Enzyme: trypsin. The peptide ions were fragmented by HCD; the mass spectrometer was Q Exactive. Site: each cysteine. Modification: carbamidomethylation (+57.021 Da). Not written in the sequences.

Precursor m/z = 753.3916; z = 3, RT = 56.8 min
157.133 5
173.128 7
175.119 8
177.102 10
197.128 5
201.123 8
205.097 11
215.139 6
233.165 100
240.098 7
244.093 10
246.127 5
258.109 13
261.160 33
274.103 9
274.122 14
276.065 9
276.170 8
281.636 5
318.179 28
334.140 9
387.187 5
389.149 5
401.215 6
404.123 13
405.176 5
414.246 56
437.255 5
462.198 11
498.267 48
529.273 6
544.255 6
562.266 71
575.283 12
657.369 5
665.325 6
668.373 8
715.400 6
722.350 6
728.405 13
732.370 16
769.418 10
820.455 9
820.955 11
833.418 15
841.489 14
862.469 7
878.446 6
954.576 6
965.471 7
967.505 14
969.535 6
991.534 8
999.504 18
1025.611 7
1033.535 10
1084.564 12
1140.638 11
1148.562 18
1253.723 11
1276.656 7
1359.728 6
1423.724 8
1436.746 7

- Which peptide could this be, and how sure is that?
  * FLGFEQIFKN[+0.9840]SLTGLPM[+15.9949]GGGK (95%)

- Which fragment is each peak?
  a(2) 233.165; y(6) 562.266; y(6)-CH4SO 498.267; b(2) 261.160; b(3) 318.179; b(18)(2+) 999.504; y(12) 1148.562; y(8) 732.370; y(9) 833.418; internal-EQ 258.109; y(12)-CH4SO 1084.564; internal-GFEQ 462.198; internal-GF 205.097; y(11) 1033.535; y(9)-CH4SO 769.418; internal-GF-CO 177.102; internal-GFE 334.140; y(8)-CH4SO 668.373; internal-FK 276.170; internal-SL 201.123; y(14) 1423.724; internal-SL-CO 173.128; internal-EQ-H2O 240.098; b(8)-NH3 965.471; y(13) 1276.656; y(11)-CH4SO 969.535; b(6) 722.350; y(5)-CH4SO 401.215; y(14)-CH4SO 1359.728; internal-LT 215.139; internal-LT-H2O 197.128; y(6)(2+) 281.636; internal-FEQ 405.176

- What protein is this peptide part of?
  Glutamate dehydrogenase (Cthe_0374, A3DCD3, Acetivibrio thermocellus), residues 105 to 125.

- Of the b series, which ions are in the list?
  b2, b3, b6 and b18.